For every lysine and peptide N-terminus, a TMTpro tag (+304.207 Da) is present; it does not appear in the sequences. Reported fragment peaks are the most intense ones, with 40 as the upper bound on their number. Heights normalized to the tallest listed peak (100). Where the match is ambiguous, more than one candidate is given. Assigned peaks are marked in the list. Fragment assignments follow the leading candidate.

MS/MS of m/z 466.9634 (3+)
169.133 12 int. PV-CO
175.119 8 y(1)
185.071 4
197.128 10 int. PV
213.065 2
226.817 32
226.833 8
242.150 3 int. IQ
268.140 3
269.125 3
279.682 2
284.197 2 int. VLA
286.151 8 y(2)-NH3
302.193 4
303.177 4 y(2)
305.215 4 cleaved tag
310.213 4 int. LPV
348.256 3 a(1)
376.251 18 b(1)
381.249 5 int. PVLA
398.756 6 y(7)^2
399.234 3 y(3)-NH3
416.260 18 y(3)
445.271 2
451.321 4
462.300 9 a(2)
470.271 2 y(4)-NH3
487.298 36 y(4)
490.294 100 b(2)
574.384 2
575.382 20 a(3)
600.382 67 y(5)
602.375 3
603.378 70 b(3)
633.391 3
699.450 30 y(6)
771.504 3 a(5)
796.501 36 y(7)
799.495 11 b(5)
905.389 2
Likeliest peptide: ANLPVLAIQR (99%)
Modified residues: only the fixed ones | Precursor mass error: +0.3 ppm | Matched intensity: 87% | Cleavages seen: 9 of 9 | Observed mass: 1397.868 Da

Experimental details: The peptides result from digestion with trypsin. Analysis was carried out on Orbitrap Fusion Lumos.